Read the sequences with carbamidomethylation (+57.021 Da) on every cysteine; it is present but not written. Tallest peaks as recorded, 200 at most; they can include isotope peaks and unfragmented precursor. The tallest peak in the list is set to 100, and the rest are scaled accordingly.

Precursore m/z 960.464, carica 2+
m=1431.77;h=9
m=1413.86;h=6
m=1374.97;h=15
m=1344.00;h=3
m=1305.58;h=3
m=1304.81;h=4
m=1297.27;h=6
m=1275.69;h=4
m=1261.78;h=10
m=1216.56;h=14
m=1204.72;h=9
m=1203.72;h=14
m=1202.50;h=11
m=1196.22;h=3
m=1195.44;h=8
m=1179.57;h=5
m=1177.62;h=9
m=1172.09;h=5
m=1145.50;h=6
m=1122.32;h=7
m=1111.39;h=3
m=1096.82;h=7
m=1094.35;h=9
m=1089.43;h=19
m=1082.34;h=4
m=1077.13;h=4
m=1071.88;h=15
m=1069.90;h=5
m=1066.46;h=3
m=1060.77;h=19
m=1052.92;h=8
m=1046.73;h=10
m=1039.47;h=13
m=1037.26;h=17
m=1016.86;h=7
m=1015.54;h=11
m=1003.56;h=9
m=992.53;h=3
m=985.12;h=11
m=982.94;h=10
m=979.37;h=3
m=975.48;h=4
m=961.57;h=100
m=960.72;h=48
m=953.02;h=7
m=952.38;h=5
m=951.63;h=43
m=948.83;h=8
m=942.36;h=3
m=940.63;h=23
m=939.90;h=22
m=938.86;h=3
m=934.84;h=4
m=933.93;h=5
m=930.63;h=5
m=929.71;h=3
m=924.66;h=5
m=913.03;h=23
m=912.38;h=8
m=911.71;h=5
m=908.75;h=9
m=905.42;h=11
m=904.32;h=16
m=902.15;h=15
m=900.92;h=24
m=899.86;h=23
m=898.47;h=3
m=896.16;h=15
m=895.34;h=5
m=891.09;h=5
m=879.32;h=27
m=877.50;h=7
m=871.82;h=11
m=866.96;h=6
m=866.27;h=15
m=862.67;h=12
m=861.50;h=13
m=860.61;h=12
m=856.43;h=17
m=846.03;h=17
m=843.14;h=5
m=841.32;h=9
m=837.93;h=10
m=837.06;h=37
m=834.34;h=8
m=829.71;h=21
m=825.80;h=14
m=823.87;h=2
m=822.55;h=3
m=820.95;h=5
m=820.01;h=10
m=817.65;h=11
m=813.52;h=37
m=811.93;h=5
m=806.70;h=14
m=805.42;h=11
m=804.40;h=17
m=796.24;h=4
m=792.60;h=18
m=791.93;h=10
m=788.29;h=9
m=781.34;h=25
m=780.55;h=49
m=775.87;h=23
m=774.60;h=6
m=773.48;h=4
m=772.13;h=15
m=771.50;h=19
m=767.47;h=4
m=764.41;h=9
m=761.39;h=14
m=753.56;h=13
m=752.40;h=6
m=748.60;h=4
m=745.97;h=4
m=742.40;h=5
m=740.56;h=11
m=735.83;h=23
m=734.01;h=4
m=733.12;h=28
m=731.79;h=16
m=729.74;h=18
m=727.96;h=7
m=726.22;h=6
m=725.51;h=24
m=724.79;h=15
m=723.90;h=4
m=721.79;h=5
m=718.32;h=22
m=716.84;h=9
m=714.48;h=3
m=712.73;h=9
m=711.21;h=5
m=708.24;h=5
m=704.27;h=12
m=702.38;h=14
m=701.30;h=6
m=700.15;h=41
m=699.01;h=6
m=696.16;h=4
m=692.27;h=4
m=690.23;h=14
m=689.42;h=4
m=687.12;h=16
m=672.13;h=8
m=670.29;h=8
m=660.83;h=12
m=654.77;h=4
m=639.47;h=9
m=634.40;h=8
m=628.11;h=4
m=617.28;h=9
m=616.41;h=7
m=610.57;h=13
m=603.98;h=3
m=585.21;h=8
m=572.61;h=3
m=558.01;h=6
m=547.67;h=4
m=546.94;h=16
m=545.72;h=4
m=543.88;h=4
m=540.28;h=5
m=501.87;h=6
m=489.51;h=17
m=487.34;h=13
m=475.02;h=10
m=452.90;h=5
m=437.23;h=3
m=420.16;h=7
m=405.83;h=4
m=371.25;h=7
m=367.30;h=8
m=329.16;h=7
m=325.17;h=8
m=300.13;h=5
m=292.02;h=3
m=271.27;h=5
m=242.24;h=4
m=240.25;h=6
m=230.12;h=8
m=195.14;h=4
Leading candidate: HTHVQDGEAGGITQQIGAT
Confidence: high, 99%
PTMs: none; Chemical formula: C79H126N26O30; Monoisotopic mass: 1918.9133 Da; Backbone bonds with an ion: 9 of 18; Protein: Eukaryotic translation initiation factor 5B (EIF5B, O60841); Neutral mass: 1918.913 Da; Order not fixed by the main ion series: H1-V4, Q5-G7, I12-T13, G17-T19
Explained peaks:
* 780.55 = b15 2+
* 951.63 = precursor-H2O 2+
* 837.06 = b16 2+
* 718.32 = b6 or y7
* 1089.43 = b11
* 904.32 = b8
* 690.23 = a6
* 905.42 = b8 iso1
* 1202.50 = y13 or b12
* 475.02 = b4
* 1431.77 = b14
* 617.28 = y6
* 585.21 = b5-H2O
* 1145.50 = y12
* 975.48 = b9
* 1275.69 = a13

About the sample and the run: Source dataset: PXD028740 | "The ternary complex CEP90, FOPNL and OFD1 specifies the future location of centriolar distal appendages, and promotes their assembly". This one is from Homo sapiens. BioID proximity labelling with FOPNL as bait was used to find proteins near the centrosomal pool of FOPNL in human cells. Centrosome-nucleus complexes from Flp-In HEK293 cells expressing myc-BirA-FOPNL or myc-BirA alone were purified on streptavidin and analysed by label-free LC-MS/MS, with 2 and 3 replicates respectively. Experimental condition: strain: HEK293 Flp-In T-REx; material: centrosome-nucleus complexes; extract: streptavidin pull-down (BioID). Digestion of the proteins employed trypsin. Instrument: Orbitrap Fusion, CID. Fragment m/z values are accurate only to about 0.5.